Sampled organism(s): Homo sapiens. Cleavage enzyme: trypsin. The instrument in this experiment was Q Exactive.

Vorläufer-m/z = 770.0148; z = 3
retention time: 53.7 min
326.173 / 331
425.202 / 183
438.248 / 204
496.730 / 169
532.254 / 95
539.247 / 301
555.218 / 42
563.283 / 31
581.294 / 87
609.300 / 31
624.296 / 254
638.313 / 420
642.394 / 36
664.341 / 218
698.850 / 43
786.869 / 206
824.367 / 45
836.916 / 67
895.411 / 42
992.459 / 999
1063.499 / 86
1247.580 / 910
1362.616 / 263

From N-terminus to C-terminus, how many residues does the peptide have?
Its length is 21 residues.

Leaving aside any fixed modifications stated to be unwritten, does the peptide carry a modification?
Yes, this peptide has acetylation on the N-terminus, phosphorylation on S1 and carbamidomethylation on C15.

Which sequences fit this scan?
1. [+42.0106]-S[+79.9663]AELNVPIDPSAPAC[+57.0215]PEPGHK (99%)

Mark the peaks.
y9 992.459
y12 1247.580
b6-H3PO4 638.313
PID internal 326.173
b5-H3PO4 539.247
y13 1362.616
y12²⁺ 624.296
y6 664.341
y15²⁺ 786.869
y4 438.248
b4-H3PO4 425.202
y9²⁺ 496.730
y10²⁺ 532.254
PIDPSA internal 581.294
y10 1063.499
y7 824.367
y8 895.411

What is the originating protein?
Protein orai-2 (ORAI2, Q96SN7), residues 2 to 22.